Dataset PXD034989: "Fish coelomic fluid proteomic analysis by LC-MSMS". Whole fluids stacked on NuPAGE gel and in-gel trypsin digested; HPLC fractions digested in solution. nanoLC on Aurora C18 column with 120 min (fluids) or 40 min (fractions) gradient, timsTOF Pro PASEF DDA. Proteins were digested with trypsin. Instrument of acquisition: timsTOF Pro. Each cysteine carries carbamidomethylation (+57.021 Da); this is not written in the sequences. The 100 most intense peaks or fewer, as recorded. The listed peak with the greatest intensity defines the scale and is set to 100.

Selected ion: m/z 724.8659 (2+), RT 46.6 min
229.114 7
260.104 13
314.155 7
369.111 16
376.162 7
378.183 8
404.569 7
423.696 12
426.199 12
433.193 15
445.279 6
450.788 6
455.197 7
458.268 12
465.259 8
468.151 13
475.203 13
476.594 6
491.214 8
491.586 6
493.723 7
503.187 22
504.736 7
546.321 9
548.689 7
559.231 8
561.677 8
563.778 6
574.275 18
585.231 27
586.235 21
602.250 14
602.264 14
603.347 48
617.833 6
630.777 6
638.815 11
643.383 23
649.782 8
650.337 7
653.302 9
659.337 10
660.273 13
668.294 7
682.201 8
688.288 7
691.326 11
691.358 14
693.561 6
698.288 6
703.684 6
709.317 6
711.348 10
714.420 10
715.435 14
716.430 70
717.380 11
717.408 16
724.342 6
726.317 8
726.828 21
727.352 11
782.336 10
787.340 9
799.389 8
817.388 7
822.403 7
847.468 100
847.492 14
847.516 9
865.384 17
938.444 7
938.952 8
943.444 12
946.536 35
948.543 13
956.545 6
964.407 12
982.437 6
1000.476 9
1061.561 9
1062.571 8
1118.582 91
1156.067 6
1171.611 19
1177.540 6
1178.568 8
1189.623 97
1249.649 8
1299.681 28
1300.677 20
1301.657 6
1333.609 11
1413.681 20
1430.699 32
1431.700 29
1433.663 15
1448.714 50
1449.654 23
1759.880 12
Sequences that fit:
#1 MQAGDVMIGTQVAK - very high
Measured neutral mass: 1447.717 Da
Order taken from the database: Q11-K14
Annotated peaks: 260.104 is b2; 445.279 is y4; 465.259 is y9-NH3^2+; 503.187 is b5; 546.321 is y5; 585.231 is b6-NH3; 586.235 is b6-NH3 isotope; 602.264 is b6; 603.347 is y6; 650.337 is y13-H2O^2+; 659.337 is y13^2+; 716.430 is y7; 847.468 is y8; 946.536 is y9; 1061.561 is y10; 1062.571 is y10 isotope; 1118.582 is y11; 1171.611 is y12-H2O; 1189.623 is y12; 1299.681 is y13-H2O; 1300.677 is y13-H2O isotope; 1448.714 is prec